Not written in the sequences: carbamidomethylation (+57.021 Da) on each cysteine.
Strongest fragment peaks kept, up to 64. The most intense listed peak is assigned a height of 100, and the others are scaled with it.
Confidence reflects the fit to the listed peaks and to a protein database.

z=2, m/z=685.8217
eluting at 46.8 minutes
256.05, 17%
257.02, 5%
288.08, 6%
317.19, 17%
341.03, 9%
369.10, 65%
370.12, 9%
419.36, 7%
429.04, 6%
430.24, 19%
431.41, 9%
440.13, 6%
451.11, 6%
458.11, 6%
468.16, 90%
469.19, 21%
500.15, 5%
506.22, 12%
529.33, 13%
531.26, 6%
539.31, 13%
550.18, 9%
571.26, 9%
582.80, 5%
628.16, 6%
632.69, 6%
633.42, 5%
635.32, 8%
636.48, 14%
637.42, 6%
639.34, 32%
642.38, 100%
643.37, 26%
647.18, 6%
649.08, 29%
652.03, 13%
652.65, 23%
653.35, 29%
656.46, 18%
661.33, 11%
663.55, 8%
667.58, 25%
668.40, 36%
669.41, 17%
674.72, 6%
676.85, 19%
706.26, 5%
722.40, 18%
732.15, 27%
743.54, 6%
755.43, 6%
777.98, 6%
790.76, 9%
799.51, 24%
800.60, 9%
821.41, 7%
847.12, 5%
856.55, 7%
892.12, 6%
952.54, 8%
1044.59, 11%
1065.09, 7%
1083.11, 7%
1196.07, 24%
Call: [+43.0058]-YASNAVSESMIR
Assignment confidence: 0.40
Neutral mass: 1369.629 Da
Interpreted peaks:
  288.08 y2
  451.11 a4
  506.22 y4
  550.18 b5
  582.80 y11²⁺
  635.32 y5
  649.08 b6
  676.85 precursor-H2O²⁺
  722.40 y6
  821.41 y7
  847.12 b8-H2O
  892.12 y8
  1083.11 b10

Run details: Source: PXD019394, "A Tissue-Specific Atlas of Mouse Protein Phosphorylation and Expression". Derived from Mus musculus. Experimental condition: run type: fraction series; material: testis; extract: phosphopeptides, SCX-IMAC enrichment; fraction: 3. The peptides result from digestion with trypsin. Peptides were fragmented with CID and the spectra were recorded on LTQ Orbitrap. Fragments were measured at unit resolution, so match them within 0.5 m/z.